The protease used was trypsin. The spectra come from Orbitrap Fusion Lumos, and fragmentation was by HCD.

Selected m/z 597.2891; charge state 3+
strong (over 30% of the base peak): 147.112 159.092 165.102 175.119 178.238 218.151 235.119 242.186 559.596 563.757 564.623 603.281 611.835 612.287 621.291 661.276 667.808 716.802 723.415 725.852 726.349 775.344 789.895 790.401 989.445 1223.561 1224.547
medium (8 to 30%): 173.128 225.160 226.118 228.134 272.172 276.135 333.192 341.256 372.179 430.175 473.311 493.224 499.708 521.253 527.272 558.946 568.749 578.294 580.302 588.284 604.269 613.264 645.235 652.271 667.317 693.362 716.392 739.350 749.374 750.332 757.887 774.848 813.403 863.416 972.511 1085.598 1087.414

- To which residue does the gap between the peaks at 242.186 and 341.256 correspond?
  They sit 99.070 apart, and that matches valine (V) (residue mass 99.068).

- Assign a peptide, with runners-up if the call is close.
  LKVQPHGS[+79.9663]LEQC[+57.0215]WK (almost certain)

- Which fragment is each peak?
  147.112 = y1+; 159.092 = W immonium; 225.160 = b2-NH3+; 226.118 = int(QP); 228.134 = int(VQ); 235.119 = int(PH); 242.186 = b2+; 333.192 = y2+; 341.256 = b3+; 493.224 = y3+; 559.596 = y13+++; 563.757 = y9-H3PO4++; 564.623 = prec-H3PO4+++; 612.287 = y10-H3PO4++; 621.291 = y4+; 652.271 = y10-H2O++; 661.276 = y10++; 716.802 = y11-NH3++; 725.852 = y12-H3PO4++; 726.349 = y12-H3PO4++ 13C; 750.332 = y5+; 774.848 = y12++; 775.344 = y12++ 13C; 789.895 = y13-H3PO4++; 790.401 = y13-H3PO4++ 13C; 863.416 = y6+; 989.445 = y8-H3PO4+; 1087.414 = y8+; 1223.561 = y10-H3PO4+
Looks chimeric with: FQEYHIQQNEALAAK (3+, m/z 597.30): 218.151 = y2+; 276.135 = b2+; 473.311 = y5+; 716.392 = y7+; 972.511 = y9+; 1085.598 = y10+